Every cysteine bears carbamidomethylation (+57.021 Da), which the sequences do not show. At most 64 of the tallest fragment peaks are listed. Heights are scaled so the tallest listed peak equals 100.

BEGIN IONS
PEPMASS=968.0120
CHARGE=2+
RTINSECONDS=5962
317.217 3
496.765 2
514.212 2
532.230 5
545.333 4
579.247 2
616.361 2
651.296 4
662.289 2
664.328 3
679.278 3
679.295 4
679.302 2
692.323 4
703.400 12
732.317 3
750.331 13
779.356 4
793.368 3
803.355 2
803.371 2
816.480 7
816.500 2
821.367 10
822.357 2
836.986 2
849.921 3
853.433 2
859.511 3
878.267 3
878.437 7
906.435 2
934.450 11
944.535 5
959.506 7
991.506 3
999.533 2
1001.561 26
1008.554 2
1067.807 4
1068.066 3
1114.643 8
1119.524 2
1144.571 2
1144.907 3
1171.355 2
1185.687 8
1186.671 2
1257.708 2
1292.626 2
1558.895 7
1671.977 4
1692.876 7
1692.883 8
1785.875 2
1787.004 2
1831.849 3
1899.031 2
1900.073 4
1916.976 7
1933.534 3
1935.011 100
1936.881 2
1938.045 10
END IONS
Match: LESSDFAALGQLSADLLGK (very strong)
Mods: none
Elemental formula: C85H139N21O30
Monoisotopic mass: 1933.9997 Da
Error: +5.0 ppm
Bond coverage: 12 of 18
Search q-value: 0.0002
Measured neutral mass: 1934.009 Da
Order not shown by the fragments: L1-E2, S3-D5, D15-L16, L17-K19
Interpreted peaks:
y_3: 317.217
b_5-H2O: 514.212
b_5: 532.230
y_5: 545.333
y_6: 616.361
a_6: 651.296
b_6: 679.295
y_7: 703.400
b_7-H2O: 732.317
b_7: 750.331
a_8: 793.368
b_8-H2O: 803.355
y_8: 816.480
b_8: 821.367
b_9: 934.450
y_9: 944.535
precursor-NH3++: 959.506
y_10: 1001.561
y_11: 1114.643
b_11: 1119.524
y_12: 1185.687
y_17: 1692.883
precursor: 1935.011

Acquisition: The digest was prepared with trypsin. The peptides were measured on timsTOF HT.